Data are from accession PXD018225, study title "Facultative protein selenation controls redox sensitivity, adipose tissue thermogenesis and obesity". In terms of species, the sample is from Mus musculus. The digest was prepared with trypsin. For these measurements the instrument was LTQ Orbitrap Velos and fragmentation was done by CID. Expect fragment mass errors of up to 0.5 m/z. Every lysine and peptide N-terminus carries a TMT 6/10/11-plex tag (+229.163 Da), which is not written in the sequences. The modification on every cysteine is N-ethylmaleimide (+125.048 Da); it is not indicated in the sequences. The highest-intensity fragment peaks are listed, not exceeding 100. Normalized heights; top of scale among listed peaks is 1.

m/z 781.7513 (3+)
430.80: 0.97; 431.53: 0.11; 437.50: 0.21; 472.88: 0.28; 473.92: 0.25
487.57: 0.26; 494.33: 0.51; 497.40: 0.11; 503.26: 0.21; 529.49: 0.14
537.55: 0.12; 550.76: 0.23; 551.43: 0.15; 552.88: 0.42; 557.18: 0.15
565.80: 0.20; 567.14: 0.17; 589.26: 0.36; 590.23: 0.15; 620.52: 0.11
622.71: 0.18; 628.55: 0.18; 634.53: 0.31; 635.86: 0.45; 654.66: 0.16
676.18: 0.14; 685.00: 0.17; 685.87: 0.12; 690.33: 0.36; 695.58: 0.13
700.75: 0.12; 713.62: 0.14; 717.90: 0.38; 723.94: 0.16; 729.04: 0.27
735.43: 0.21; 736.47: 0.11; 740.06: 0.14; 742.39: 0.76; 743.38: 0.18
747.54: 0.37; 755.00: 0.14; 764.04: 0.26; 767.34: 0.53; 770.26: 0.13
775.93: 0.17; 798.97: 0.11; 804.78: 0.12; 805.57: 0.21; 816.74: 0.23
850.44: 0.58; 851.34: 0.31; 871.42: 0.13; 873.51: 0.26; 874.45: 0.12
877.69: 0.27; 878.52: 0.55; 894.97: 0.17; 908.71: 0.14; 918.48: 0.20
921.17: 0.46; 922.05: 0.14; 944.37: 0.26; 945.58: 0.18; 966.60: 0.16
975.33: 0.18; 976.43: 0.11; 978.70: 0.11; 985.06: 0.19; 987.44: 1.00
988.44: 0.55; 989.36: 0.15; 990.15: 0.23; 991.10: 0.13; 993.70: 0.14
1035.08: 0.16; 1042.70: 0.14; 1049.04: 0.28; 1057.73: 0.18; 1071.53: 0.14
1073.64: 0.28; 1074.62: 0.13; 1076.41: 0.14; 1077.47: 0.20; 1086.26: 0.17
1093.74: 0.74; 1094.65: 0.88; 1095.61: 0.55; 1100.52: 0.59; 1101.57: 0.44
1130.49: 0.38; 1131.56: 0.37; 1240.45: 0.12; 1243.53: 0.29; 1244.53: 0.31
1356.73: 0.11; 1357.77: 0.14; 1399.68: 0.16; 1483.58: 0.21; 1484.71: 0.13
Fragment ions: 735.43: y4; 850.44: y5 +D; 987.44: y6 +H; 494.33: y6^2; 1100.52: y7 +I; 550.76: y7^2; 635.86: y9^2 +GI; 1399.68: y10 +E; 742.39: b5; 873.51: b6 +M; 944.37: b7 +A; 1130.49: b9 +EG; 565.80: b9^2; 1243.53: b10 +I; 1356.73: b11 +I; 747.54: b12^2 +H; 804.78: b13^2 +D; 775.93: p-18^3; 736.47: y4 13C; 743.38: b5 13C; 851.34: y5 13C; 874.45: b6 13C; 988.44: y6 13C; 1101.57: y7 13C
Peptide: VEAVNMAEGIIHDTET[+27.9949]K
Probability correct: 70%
Not ruled out: VEAVNMAEGIIHDT[+27.9949]ETK (20%)
Localization is not certain.
Protein match: Stress-70 protein, mitochondrial (Hspa9, P38647)